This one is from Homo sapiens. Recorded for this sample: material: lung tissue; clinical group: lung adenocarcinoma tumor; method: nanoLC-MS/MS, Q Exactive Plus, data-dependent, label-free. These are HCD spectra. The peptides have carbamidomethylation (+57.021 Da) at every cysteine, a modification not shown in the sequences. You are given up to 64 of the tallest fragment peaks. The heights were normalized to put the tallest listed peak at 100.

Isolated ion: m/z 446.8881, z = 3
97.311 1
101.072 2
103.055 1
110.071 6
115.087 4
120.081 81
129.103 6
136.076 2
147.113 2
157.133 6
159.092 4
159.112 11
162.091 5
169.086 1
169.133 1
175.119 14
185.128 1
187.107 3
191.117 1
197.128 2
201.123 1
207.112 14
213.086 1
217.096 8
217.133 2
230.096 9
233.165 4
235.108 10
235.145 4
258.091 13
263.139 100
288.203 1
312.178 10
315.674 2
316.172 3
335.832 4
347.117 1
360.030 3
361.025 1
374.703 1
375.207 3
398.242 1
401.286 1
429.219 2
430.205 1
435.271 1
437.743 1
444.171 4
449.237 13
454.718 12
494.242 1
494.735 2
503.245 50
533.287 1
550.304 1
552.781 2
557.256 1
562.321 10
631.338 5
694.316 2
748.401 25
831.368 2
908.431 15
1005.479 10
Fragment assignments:
imm. H	110.071
imm. F	120.081
imm. W	159.092
int(SV-CO)	159.112
int(VP-CO)	169.133
y1	175.119
int(SV)	187.107
int(VP)	197.128
a2	207.112
b2-H2O	217.096
int(PC-CO)	230.096
b2	235.108
int(PC)	258.091
y2	312.178
y7^3	335.832
int(CW)	347.117
y5^2	374.703
int(PCW)	444.171
y3	449.237
y6^2	454.718
y7-NH3^2	494.735
y7^2	503.245
y8^2	552.781
int(PCWL)	557.256
y4	562.321
int(PCWLH)	694.316
y5	748.401
int(PCWLHH)	831.368
y6	908.431
y7	1005.479
Call: FSVPCWLHHR, probability 0.99
Calculated monoisotopic mass: 1337.6451 Da
Precursor error: -2.0 ppm
Intensity explained: 66%
Bonds covered: 8 of 9
Source protein: Napsin-A (NAPSA, O96009)
Residues whose order the peaks leave open: F1-S2